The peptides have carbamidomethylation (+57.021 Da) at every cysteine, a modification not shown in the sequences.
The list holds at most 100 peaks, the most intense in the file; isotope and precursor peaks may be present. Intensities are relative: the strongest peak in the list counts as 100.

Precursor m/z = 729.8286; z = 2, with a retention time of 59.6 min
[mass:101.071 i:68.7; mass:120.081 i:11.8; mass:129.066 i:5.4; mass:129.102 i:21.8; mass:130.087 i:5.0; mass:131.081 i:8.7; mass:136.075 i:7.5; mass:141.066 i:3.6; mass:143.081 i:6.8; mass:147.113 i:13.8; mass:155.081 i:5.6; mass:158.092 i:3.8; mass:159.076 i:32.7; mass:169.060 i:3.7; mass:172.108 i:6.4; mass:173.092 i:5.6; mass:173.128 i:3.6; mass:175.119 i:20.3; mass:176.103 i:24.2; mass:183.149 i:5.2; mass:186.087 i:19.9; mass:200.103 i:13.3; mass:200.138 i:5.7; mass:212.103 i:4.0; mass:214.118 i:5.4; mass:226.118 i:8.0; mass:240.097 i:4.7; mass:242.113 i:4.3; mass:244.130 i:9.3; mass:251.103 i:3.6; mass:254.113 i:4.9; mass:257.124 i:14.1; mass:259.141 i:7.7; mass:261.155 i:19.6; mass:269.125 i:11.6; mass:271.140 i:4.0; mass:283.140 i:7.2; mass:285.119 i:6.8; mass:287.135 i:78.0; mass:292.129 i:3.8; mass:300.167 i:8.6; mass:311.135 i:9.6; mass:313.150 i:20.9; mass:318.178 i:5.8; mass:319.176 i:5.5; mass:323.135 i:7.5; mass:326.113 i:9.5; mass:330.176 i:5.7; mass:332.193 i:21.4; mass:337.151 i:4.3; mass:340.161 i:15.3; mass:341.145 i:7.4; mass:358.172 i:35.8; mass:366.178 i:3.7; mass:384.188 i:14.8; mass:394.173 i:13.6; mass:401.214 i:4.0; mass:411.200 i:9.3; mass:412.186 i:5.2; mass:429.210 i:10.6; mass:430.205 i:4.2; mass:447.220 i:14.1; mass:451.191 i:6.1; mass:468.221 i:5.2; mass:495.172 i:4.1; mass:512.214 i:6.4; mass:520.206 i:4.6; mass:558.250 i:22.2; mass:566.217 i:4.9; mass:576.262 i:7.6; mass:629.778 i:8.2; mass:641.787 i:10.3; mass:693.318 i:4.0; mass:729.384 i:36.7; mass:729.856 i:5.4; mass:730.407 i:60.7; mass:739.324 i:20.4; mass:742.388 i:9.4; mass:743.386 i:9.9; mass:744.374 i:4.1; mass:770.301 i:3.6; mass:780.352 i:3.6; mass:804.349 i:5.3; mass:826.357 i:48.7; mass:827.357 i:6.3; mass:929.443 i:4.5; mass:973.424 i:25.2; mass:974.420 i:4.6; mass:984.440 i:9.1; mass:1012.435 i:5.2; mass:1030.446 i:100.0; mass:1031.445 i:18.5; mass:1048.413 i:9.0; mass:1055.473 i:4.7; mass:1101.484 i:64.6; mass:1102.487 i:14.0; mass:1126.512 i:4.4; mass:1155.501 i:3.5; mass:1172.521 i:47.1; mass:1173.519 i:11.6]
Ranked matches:
1. TGQAAGFSYT(+27.99)DANK (prob. 0.90)
Mods: formylation on T10 | Elemental formula: C62H91N17O24 | Calculated mass: 1457.6423 Da | Matched intensity: 69% | Source protein: Cytochrome c, somatic (Cycs, P62897) | Location: 41-54 | Observed mass: 1457.643 Da
What each peak is: immonium Q at 101.071; immonium F at 120.081; int(AG) at 129.066; y1-H2O at 129.102; y1-NH3 at 130.087; a2 at 131.081; immonium Y at 136.075; b2-H2O at 141.066; int(AA) at 143.081; y1 at 147.113; int(GQ-CO) at 158.092; b2 at 159.076; int(QA-CO) at 172.108; int(GQ) at 186.087; int(QA) at 200.103; y2-NH3 at 244.130; int(SY) at 251.103; int(GQA) at 257.124; a3 at 259.141; y2 at 261.155; b3-H2O at 269.125; int(QAA) at 271.140; b3 at 287.135; int(GFS) at 292.129; a4 at 330.176; y3 at 332.193; b4-H2O at 340.161; b4-NH3 at 341.145; b4 at 358.172; a5 at 401.214; b5-H2O at 411.200; b5-NH3 at 412.186; b5 at 429.210; y4 at 447.220; b6-H2O at 468.221; int(SYT(+27.99)D) at 495.172; y5-H2O at 558.250; y5 at 576.262; y12-H2O(2+) at 641.787; y6 at 739.324; y7 at 826.357; y7+i at 827.357; y8 at 973.424; y8+i at 974.420; a10 at 984.440; b10 at 1012.435; y9 at 1030.446; y9+i at 1031.445; y10 at 1101.484; y10+i at 1102.487; y11-NH3 at 1155.501; y11 at 1172.521; y11+i at 1173.519

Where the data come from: The sample comes from Mus musculus. Experimental condition: genotype: wild type; material: heart; extract: integral membrane fraction (carbonate-extracted); time: adult. Enzyme used for proteolysis: trypsin.